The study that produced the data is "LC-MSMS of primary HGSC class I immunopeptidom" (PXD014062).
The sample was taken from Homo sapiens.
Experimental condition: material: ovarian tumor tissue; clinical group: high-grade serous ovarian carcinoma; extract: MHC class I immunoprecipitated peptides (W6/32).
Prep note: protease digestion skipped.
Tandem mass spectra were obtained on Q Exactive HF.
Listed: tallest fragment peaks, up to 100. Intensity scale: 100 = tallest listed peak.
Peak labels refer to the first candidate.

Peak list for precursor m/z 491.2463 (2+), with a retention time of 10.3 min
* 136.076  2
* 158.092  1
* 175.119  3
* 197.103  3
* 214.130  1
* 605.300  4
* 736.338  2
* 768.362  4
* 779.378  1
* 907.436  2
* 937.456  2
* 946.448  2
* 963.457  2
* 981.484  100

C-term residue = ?
Arginine (R).

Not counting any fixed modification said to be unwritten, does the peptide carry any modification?
No modifications to list.

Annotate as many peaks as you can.
136.076 [Imm-Y] | 158.092 [y1-NH3] | 175.119 [y1] | 197.103 [b2-NH3] | 214.130 [b2] | 605.300 [y6] | 736.338 [b7] | 768.362 [y7] | 907.436 [y8-NH3] | 981.484 [prec]

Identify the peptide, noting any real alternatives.
GRYGSTNAR (very strong)

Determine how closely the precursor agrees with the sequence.
Calculated m/z 491.2467 implies an error of -0.8 ppm.

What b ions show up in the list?
b2 and b7.